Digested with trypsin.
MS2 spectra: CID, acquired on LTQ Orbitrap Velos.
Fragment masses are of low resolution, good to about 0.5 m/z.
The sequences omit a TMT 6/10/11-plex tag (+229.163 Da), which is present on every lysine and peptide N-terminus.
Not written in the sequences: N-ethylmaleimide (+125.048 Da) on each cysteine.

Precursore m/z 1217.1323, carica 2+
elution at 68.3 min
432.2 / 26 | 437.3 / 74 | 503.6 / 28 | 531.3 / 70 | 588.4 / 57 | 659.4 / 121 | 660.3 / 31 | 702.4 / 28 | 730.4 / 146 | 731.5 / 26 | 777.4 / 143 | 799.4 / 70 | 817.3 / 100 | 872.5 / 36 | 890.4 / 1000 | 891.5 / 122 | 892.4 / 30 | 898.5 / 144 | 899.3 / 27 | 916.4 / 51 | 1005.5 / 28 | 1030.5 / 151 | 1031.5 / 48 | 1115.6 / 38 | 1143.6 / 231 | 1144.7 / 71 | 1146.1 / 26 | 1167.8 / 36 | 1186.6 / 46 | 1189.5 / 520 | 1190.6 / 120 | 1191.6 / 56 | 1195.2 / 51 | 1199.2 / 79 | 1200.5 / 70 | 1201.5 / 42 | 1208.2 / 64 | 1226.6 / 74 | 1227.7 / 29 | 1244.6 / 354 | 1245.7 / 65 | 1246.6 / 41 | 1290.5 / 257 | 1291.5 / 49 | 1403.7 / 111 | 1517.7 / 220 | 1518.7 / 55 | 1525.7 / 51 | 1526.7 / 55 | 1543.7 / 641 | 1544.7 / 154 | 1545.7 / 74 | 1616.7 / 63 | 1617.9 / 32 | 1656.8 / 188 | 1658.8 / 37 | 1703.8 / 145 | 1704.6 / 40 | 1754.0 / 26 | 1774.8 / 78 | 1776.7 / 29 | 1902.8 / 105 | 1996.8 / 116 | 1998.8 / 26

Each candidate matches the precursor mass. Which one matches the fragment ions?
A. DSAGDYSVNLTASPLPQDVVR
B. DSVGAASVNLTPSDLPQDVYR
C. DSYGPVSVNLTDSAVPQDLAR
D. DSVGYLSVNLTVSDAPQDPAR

DSVGAASVNLTPSDLPQDVYR, labeled B. The number of matched b and y ions is 2 for A, 27 for B, 2 for C and 4 for D.

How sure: 0.99
Matched peaks: 432.2 = b2+, 437.3 = y3+, 531.3 = b3+, 588.4 = b4+, 659.4 = b5+, 660.3 = b5+ 13C, 730.4 = b6+, 731.5 = b6+ 13C, 777.4 = y6+, 799.4 = b7-H2O+, 817.3 = b7+, 872.5 = y7-H2O+, 890.4 = y7+, 891.5 = y7+ 13C, 898.5 = b8-H2O+, 899.3 = b8-H2O+ 13C, 916.4 = b8+, 1005.5 = y8+, 1030.5 = b9+, 1031.5 = b9+ 13C, 1115.6 = a10+, 1143.6 = b10+, 1144.7 = b10+ 13C, 1189.5 = y10+, 1190.6 = y10+ 13C, 1208.2 = precursor-H2O++, 1226.6 = b11-H2O+, 1244.6 = b11+, 1245.7 = b11+ 13C, 1290.5 = y11+, 1291.5 = y11+ 13C, 1403.7 = y12+, 1517.7 = y13+, 1518.7 = y13+ 13C, 1525.7 = b14-H2O+, 1526.7 = b14-NH3+, 1543.7 = b14+, 1544.7 = b14+ 13C, 1616.7 = y14+, 1656.8 = b15+, 1703.8 = y15+, 1754.0 = b16+, 1774.8 = y16+, 1902.8 = y18+, 1996.8 = b18+